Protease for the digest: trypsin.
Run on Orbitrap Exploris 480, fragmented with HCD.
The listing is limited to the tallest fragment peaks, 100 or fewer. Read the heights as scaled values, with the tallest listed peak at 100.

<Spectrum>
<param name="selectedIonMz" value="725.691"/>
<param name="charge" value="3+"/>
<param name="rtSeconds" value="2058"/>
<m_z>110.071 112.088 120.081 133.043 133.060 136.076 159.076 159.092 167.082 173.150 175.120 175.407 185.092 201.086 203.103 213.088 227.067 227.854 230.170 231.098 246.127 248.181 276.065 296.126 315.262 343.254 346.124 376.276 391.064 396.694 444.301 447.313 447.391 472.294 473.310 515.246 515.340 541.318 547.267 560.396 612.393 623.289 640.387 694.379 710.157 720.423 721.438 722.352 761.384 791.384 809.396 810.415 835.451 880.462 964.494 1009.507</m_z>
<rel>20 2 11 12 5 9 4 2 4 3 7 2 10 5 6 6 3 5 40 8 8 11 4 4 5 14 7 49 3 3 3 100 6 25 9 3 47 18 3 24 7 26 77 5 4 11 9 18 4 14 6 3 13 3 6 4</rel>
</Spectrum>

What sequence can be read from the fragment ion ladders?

Precursor record: m/z 725.691 | charge 3+ | neutral mass 2174.051 Da.

Reading from the C-terminal end, the y series starts at water plus a proton (19.018):
y1 376.276: +357.258 = K(+229.16)
y2 447.313: +71.037 = A
y3 560.396: +113.083 = L/I
y4 720.423: +160.027 = C(+57.02)
y5 835.451: +115.028 = D
y6 964.494: +129.043 = E
Last y ion to whole peptide (MH+): 1210.56 = an open gap

From a start of one proton (1.007), the b ions read from the N-terminal end:
b1 343.254: +342.247 = L/I with the terminal +229.16
b2 472.294: +129.040 = E
b3 623.289: +150.995 = C(+47.98)
b4 722.352: +99.063 = V
b5 809.396: +87.044 = S

The complement of y 964.494 lies 402.18 from b 809.396: an open gap

Sequence with mass gaps: [TMT6plex]-LEC[Trioxidation]VS<402.18>EDC[Carbamidomethyl]LAK[TMT6plex]. Each L may be isoleucine.

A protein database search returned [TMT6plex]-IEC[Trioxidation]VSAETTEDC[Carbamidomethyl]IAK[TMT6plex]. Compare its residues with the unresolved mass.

The gap of 402.18 is AETT, calculated 402.175.
Peptide mass: 2174.049 Da (calculated).

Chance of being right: 90%
Ion assignments:
  447.313 y2
  376.276 y1
  230.170 intact tag
  623.289 b3
  472.294 b2
  560.396 y3
  722.352 b4
  343.254 b1
  791.384 b5-H2O
  835.451 y5
  133.043 imm(C(cam))
  720.423 y4
  185.092 internal TT-H2O
  231.098 internal ET
  346.124 internal TED
  809.396 b5
  964.494 y6
  203.103 internal TT
  213.088 internal ET-H2O
  315.262 a1
  201.086 internal AE
  159.076 internal SA
  276.065 internal DC[Carbamidomethyl]
  444.301 a2